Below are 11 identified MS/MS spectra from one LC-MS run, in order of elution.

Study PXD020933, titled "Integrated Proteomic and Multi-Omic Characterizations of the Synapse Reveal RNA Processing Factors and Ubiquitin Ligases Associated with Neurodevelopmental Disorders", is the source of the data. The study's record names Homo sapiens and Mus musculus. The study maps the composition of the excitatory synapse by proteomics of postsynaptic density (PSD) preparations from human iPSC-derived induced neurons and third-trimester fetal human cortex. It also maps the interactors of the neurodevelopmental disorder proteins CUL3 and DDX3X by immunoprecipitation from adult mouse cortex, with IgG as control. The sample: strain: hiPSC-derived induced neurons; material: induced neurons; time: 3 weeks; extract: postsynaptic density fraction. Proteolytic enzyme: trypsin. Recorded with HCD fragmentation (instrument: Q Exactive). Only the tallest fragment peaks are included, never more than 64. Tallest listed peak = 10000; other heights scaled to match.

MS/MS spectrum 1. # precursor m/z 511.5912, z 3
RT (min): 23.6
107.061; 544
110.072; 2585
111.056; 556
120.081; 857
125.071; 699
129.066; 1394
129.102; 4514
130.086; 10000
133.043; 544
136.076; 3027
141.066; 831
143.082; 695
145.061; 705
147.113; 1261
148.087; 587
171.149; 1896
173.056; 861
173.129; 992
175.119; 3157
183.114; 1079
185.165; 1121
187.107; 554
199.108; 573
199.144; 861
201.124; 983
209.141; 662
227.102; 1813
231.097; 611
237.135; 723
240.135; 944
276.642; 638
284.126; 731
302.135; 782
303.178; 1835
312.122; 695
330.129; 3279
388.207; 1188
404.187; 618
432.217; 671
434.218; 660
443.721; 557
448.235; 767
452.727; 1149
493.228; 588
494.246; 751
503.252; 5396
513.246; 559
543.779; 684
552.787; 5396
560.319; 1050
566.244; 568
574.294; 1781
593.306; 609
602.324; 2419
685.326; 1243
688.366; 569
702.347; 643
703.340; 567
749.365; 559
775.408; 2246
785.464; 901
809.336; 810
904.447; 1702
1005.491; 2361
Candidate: EEAVVMVEVNQSAK, probability 90%
Calculated monoisotopic mass: 1531.7552 Da | Species: Homo sapiens
Identified fragments: {"130.086": "y1-NH3", "503.252": "y9²⁺", "552.787": "y10²⁺", "129.102": "y1-H2O", "330.129": "b3", "602.324": "y11²⁺", "1005.491": "y9", "775.408": "y7", "171.149": "int VV-CO", "147.113": "y1", "388.207": "y7²⁺", "201.124": "y2-NH3", "199.144": "int VV", "302.135": "a3", "494.246": "y9-H2O²⁺", "312.122": "b3-H2O", "543.779": "y10-H2O²⁺", "231.097": "a2"}

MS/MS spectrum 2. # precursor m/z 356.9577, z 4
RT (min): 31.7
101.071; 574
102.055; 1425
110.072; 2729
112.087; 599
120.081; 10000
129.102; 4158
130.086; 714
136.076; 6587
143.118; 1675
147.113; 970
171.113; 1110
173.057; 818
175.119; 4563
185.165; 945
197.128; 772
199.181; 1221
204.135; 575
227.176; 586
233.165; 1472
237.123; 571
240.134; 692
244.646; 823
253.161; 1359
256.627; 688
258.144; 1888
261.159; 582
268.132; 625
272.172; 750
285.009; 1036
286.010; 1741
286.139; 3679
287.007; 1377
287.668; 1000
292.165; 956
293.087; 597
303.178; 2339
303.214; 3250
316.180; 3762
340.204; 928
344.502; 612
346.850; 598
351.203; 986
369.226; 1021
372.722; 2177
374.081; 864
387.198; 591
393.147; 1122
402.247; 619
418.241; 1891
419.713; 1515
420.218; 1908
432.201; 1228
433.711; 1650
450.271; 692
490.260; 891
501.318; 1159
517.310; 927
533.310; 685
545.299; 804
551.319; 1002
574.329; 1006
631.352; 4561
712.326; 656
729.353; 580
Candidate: YKQIFLGGVDKR with an M+1 precursor, probability 90%
Calculated monoisotopic mass: 1422.7983 Da
Identified fragments: {"120.081": "imm F", "136.076": "imm Y", "175.119": "y1", "631.352": "y6", "316.180": "y6²⁺", "303.214": "y2", "372.722": "y7²⁺", "418.241": "y3", "143.118": "int LG-CO", "233.165": "int IF-CO", "171.113": "int LG", "574.329": "y5", "287.668": "y5²⁺", "292.165": "b2", "517.310": "y4", "533.310": "b4", "112.087": "imm R-NH3", "261.159": "int IF", "101.071": "imm Q"}

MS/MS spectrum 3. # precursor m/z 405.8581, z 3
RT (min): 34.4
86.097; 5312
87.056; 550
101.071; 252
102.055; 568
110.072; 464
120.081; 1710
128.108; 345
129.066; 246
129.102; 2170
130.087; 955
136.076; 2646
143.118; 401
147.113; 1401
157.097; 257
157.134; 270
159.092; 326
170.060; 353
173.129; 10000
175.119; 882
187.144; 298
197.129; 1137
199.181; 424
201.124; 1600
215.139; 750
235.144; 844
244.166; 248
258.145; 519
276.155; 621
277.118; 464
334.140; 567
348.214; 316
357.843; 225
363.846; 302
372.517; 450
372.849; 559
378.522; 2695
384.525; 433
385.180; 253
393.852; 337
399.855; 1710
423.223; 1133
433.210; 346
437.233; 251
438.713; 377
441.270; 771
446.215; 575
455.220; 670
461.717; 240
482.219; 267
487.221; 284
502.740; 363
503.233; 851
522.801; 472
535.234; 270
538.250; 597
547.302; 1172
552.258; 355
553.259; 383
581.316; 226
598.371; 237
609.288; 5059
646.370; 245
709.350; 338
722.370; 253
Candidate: TVSFSSM[Oxidation]PSEK, probability 90%
Calculated monoisotopic mass: 1214.5489 Da
Identified fragments: {"173.129": "a2", "609.288": "b6", "129.102": "y1-H2O", "120.081": "imm F", "399.855": "precursor-H2O³⁺", "201.124": "b2", "147.113": "y1", "130.087": "y1-NH3", "276.155": "y2", "102.055": "imm E", "258.145": "y2-H2O", "384.525": "precursor-CH4SO³⁺"}

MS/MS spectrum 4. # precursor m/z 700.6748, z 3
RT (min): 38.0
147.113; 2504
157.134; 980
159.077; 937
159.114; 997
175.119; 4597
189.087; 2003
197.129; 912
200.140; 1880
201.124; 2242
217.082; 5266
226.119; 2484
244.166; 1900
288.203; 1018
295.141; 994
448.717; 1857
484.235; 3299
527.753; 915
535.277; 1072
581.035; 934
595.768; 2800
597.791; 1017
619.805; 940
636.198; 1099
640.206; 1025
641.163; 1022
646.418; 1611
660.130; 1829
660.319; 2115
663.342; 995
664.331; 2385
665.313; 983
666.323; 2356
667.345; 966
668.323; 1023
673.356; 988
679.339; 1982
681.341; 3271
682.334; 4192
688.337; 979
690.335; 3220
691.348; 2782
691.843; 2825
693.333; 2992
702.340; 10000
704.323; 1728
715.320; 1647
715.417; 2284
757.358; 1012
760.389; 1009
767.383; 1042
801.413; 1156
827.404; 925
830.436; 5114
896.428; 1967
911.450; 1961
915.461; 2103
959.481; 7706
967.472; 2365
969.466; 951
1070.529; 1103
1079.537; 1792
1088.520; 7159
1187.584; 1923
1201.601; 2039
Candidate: M[Oxidation]PPRTPAEASSTGQTGPQSAL, probability 90%
Calculated monoisotopic mass: 2098.9953 Da | Species: Homo sapiens
Identified fragments: {"959.481": "y10", "484.235": "b9²⁺", "967.472": "b9", "679.339": "precursor-CH4SO³⁺", "896.428": "b8", "448.717": "b8²⁺", "801.413": "y8", "767.383": "b7", "673.356": "y7", "527.753": "b10²⁺"}

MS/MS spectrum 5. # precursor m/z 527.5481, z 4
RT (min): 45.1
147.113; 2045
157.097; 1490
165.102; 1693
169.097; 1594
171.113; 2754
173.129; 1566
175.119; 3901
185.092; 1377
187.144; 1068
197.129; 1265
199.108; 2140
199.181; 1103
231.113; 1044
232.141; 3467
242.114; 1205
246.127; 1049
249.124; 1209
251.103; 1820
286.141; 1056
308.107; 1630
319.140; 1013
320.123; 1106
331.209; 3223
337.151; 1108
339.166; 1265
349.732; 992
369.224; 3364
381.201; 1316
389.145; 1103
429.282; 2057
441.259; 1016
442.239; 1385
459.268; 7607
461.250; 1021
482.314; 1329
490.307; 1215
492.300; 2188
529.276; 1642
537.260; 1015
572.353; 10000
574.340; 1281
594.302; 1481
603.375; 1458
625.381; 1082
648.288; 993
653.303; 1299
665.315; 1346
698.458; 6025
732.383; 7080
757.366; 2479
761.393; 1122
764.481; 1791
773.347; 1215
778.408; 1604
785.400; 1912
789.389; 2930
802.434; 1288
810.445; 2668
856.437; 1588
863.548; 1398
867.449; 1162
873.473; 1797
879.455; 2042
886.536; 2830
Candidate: GVDRTPYLGDVAVVVHPGKK, probability 90%
Calculated monoisotopic mass: 2106.1586 Da | Species: Homo sapiens
Identified fragments: {"789.389": "b7", "429.282": "y4", "147.113": "y1", "764.481": "y7", "529.276": "b5", "157.097": "b2", "863.548": "y8", "761.393": "a7"}

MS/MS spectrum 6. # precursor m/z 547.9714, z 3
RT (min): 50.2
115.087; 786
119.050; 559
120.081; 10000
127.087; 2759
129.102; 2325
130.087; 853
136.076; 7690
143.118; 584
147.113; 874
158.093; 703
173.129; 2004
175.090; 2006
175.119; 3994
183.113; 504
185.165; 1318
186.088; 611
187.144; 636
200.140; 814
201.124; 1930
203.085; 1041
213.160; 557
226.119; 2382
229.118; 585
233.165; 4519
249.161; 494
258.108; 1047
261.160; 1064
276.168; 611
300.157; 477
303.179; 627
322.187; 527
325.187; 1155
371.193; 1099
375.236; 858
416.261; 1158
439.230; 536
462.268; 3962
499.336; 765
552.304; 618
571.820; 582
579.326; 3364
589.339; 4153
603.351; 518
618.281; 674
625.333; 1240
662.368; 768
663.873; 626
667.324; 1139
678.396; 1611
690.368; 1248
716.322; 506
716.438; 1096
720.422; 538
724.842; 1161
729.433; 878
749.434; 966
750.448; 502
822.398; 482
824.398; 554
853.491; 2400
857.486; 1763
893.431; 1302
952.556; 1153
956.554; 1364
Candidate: AMLDAALVQTEPVKR, probability 90%
Calculated monoisotopic mass: 1640.8920 Da
Identified fragments: {"175.119": "y1", "175.090": "a2", "857.486": "y7", "956.554": "y8", "203.085": "b2", "729.433": "y6", "499.336": "y4", "158.093": "y1-NH3", "663.873": "y12²⁺", "720.422": "y13²⁺"}

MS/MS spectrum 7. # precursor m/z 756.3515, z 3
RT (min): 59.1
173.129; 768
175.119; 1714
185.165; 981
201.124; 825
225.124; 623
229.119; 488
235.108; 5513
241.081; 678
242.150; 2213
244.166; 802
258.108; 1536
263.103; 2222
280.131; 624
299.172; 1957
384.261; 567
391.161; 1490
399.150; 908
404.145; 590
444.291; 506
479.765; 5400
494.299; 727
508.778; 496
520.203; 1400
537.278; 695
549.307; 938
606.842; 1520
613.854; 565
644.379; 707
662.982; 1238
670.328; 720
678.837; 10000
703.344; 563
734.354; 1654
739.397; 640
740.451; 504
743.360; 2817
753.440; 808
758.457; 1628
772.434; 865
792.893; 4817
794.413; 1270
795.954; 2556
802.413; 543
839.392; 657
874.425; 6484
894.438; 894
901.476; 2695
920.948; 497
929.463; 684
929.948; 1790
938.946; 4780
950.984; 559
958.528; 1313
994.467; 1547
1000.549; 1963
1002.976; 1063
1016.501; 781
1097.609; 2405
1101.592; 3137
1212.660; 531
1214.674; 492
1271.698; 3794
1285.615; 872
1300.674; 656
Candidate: DFQEYVEPGEDFPASPQRR, probability 99%
Calculated monoisotopic mass: 2266.0291 Da
Identified fragments: {"678.837": "y12²⁺", "874.425": "y15²⁺", "235.108": "a2", "479.765": "y8²⁺", "792.893": "y14²⁺", "938.946": "y16²⁺", "743.360": "y13²⁺", "263.103": "b2", "929.948": "y16-H2O²⁺", "175.119": "y1", "734.354": "y13-H2O²⁺", "994.467": "y17-NH3²⁺", "258.108": "int QE", "391.161": "b3", "520.203": "b4", "958.528": "y8", "1002.976": "y17²⁺", "399.150": "int PGED", "201.124": "int VE-CO", "670.328": "y12-NH3²⁺", "537.278": "y9²⁺", "229.119": "int VE"}

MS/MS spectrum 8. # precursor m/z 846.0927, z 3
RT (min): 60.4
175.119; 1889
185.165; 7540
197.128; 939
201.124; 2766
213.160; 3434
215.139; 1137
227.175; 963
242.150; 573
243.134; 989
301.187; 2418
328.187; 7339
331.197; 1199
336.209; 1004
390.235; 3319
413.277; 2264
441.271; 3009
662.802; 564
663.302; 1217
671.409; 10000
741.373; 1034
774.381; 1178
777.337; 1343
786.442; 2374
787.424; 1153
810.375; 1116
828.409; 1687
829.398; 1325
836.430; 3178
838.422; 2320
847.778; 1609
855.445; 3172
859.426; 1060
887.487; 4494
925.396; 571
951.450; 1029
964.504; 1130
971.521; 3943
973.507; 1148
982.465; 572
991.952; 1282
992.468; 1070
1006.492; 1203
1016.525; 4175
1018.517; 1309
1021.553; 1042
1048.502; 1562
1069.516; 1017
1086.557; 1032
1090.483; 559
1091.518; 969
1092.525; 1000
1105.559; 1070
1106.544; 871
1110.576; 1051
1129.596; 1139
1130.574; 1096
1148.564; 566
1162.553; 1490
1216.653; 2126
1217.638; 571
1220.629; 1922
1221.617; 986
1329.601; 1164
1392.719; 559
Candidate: LVDIIC[Carbamidomethyl]DKM[Oxidation]SESLETDPAITAAK, probability 99%
Calculated monoisotopic mass: 2535.2448 Da
Identified fragments: {"671.409": "y7", "185.165": "a2", "328.187": "b3", "887.487": "y9", "1016.525": "y10", "213.160": "b2", "390.235": "y4", "441.271": "b4", "201.124": "y2-NH3", "786.442": "y8", "413.277": "a4", "1216.653": "y12", "1048.502": "y19²⁺", "1162.553": "y21²⁺", "991.952": "y18²⁺", "1129.596": "y11", "215.139": "int IT", "336.209": "y7²⁺", "243.134": "int LE", "227.175": "int II", "197.128": "int IT-H2O"}

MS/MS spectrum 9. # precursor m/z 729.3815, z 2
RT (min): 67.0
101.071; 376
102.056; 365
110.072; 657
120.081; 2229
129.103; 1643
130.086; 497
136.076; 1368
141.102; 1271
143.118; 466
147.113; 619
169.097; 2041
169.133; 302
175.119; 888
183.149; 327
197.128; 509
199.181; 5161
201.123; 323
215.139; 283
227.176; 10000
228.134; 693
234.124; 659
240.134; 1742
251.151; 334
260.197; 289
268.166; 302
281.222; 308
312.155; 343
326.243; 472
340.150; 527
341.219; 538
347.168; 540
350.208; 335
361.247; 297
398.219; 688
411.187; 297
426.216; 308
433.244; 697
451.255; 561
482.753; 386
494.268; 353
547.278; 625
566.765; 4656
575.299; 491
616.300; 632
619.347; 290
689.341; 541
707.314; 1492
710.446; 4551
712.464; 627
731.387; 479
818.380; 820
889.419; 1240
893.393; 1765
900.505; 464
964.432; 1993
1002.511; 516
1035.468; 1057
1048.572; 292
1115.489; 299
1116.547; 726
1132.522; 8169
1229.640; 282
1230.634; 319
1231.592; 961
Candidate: ILVPAAWC[Carbamidomethyl]TVGRD, probability 99%
Calculated monoisotopic mass: 1456.7497 Da | Species: Homo sapiens
Identified fragments: {"227.176": "b2", "1132.522": "y10", "199.181": "a2", "566.765": "y10²⁺", "169.097": "int PA", "964.432": "y8", "893.393": "y7", "240.134": "int PAA", "707.314": "y6", "141.102": "int PA-CO", "1035.468": "y9", "1231.592": "y11", "616.300": "y11²⁺", "547.278": "y5", "347.168": "y3", "197.128": "int VP", "326.243": "b3", "201.123": "int TV", "426.216": "int PAAW", "169.133": "int VP-CO", "268.166": "int VPA", "1115.489": "y10-NH3"}

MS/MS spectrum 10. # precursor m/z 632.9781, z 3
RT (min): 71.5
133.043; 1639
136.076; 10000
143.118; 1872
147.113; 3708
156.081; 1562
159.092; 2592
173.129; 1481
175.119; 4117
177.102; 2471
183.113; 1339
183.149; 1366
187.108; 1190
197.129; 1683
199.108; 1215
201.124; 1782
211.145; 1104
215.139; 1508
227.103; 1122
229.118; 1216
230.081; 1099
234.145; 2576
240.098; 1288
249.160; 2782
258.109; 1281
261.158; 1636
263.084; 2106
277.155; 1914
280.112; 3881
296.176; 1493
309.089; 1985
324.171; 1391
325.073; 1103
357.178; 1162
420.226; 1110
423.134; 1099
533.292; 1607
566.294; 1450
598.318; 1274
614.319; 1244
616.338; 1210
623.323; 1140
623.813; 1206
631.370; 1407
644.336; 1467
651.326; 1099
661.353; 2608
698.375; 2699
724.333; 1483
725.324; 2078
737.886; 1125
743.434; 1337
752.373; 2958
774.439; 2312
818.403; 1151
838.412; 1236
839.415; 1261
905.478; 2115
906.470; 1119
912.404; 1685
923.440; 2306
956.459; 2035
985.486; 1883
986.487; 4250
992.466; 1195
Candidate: C[Carbamidomethyl]FDVKDVQMLQDAISK, probability 90%
Calculated monoisotopic mass: 1895.9121 Da
Identified fragments: {"280.112": "a2", "147.113": "y1", "661.353": "y6", "234.145": "y2", "774.439": "y7", "905.478": "y8", "201.124": "y4-NH3²⁺", "133.043": "a1", "533.292": "y5", "357.178": "int LQD", "423.134": "b3"}

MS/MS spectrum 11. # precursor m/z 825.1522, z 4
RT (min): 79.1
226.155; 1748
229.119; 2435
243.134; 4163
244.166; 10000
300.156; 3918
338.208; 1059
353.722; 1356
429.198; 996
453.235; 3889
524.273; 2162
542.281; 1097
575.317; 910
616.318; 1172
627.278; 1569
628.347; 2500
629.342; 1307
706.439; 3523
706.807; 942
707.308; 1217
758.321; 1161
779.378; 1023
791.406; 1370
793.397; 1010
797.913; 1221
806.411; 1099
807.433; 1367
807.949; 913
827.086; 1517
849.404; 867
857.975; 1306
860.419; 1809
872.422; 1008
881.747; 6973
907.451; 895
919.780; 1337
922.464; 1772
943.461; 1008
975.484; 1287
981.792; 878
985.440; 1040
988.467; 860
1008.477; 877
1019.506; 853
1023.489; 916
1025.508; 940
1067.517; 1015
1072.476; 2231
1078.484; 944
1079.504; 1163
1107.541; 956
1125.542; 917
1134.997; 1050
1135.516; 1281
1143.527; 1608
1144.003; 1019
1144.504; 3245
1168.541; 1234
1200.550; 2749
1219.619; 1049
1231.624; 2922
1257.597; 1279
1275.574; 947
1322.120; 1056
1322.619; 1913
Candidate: ELLDALPM[Oxidation]DAYTHGC[Carbamidomethyl]ILHPELTTDSMIPK, probability 90%
Calculated monoisotopic mass: 3296.5767 Da
Identified fragments: {"244.166": "y2", "881.747": "y23³⁺", "243.134": "b2", "300.156": "int LDA", "453.235": "b4-H2O", "1231.624": "y11", "524.273": "b5-H2O", "1322.619": "y23²⁺ iso1", "226.155": "y2-H2O", "791.406": "y7", "616.318": "y11²⁺", "542.281": "b5", "338.208": "b3-H2O", "1322.120": "y23²⁺", "1067.517": "b10-H2O", "1025.508": "y18²⁺", "575.317": "y5", "849.404": "y22³⁺"}